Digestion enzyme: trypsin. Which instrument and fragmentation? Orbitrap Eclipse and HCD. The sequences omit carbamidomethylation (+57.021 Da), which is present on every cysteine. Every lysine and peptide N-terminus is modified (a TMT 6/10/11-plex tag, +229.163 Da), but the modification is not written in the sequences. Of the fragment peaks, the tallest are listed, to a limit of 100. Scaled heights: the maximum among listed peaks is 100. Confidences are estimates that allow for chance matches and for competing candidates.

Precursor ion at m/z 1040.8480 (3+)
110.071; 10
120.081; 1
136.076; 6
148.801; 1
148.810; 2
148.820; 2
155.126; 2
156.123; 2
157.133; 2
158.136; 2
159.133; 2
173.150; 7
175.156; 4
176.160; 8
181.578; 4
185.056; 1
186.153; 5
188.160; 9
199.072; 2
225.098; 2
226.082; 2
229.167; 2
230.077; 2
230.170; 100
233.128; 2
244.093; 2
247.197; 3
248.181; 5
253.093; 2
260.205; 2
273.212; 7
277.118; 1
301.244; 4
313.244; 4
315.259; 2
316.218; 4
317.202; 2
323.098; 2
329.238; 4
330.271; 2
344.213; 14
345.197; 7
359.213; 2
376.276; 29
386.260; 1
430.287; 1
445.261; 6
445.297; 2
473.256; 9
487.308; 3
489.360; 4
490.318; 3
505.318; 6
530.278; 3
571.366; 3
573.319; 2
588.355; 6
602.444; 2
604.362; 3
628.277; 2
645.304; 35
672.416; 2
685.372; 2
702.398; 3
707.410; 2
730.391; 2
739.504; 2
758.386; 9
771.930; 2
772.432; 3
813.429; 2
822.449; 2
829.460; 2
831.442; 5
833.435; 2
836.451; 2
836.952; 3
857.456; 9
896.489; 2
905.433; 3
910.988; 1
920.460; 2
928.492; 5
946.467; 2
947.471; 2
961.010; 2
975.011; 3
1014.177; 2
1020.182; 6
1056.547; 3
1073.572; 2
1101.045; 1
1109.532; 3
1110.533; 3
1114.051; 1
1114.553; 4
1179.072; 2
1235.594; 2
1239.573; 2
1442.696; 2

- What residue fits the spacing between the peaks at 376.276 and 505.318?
  The spacing comes out at 129.042. That corresponds to glutamate (E), residue mass 129.043.

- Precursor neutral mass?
  Neutral mass = 3 × (m/z − 1.00728) = 3119.522 Da.

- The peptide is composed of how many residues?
  Number of residues: 20.

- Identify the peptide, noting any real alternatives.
  NEGDLVAQKEEFEYDENM[Oxidation]EK - 99%

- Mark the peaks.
    376.276 y1
  505.318 y2
  344.213 b1
  473.256 b2
  530.278 b3
  645.304 b4
  758.386 b5
  857.456 b6
  928.492 b7
  1056.547 b8
  707.410 b9 2+
  771.930 b10 2+
  836.451 b11 2+
  487.308 y2-H2O
  588.355 y3-CH4SO
  702.398 y4-CH4SO
  831.442 y5-CH4SO
  946.467 y6-CH4SO
  1109.532 y7-CH4SO
  628.277 b4-NH3
  316.218 a1
  445.261 a2
  730.391 a5
  829.460 a6
  120.081 immonium F
  136.076 immonium Y
  230.170 tag ion
  772.432 b10 2+ isotope
  836.952 b11 2+ isotope
  947.471 y6-CH4SO isotope
  1110.533 y7-CH4SO isotope

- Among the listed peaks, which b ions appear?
  b1, b2, b3, b4, b5, b6, b7, b8, b9, b10 and b11.

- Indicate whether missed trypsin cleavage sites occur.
  Yes, 1; the enzyme did not cut after K9.